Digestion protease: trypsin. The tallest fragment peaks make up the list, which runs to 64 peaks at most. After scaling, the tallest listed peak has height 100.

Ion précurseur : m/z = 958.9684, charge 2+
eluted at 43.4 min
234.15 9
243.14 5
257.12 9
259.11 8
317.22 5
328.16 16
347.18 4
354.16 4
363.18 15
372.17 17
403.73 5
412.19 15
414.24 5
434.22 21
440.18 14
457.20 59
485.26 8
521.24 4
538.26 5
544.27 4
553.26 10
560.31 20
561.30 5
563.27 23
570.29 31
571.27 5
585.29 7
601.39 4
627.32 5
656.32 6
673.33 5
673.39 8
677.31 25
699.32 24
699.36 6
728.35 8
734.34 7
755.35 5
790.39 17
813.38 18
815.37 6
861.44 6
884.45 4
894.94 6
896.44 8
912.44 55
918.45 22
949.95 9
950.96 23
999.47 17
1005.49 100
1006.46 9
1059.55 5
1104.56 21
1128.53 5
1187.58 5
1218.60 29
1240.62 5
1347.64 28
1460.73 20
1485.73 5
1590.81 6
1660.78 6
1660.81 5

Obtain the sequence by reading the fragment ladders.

The neutral mass of the precursor (m/z 958.9684, 2+) is 1915.922 Da.

y ions: C-terminus first, starting mass water plus a proton (19.018):
y2 234.15: +215.13 = tentatively K + S, order unknown
y3 363.18: +129.03 = E
y4 434.22: +71.04 = A
y5 563.27: +129.05 = E
y6 677.31: +114.04 = N
y7 790.39: +113.08 = L/I
y8 861.44: +71.05 = A
y9 918.45: +57.01 = G
y10 1005.49: +87.04 = S
y11 1104.56: +99.07 = V
y12 1218.60: +114.04 = N
y13 1347.64: +129.04 = E
y14 1460.73: +113.09 = L/I
y16 1660.81: +200.08 = tentatively A + E, order unknown
Delta (MH+ - last y): 256.12 = a gap consistent with Q + Q

For the b series, read from the N-terminus and start from a proton (1.007):
b2 257.12: +256.11 = a gap consistent with Q + Q
b3 328.16: +71.04 = A
b4 457.20: +129.04 = E
b5 570.29: +113.09 = L/I
b6 699.32: +129.03 = E
b7 813.38: +114.06 = N
b8 912.44: +99.06 = V
b9 999.47: +87.03 = S
b 1240.62: +241.15 = tentatively L/I + Q, order unknown

From these steps alone: <256.11>AELENVSGALNEAE<215.13>. I and L are not distinguished.

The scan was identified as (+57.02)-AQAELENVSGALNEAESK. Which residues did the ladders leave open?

256.11 Da is (+57.02)-AQ, whose residues add up to 256.117.
215.13 Da is SK, whose residues add up to 215.127.
Calculated mass 1915.912 Da; observed 1915.922 Da.

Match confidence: good, 90%
Fragment assignments:
  234.15 y2
  243.14 internal-EL
  257.12 b2
  328.16 b3
  363.18 y3
  434.22 y4
  440.18 b4-NH3
  457.20 b4
  544.27 y11-NH3++
  553.26 b5-NH3
  563.27 y5
  570.29 b5
  677.31 y6
  699.32 b6
  790.39 y7
  813.38 b7
  861.44 y8
  884.45 a8
  894.94 y17++
  912.44 b8
  918.45 y9
  949.95 precursor-H2O++
  999.47 b9
  1005.49 y10
  1104.56 y11
  1218.60 y12
  1240.62 b12
  1347.64 y13
  1460.73 y14
  1660.81 y16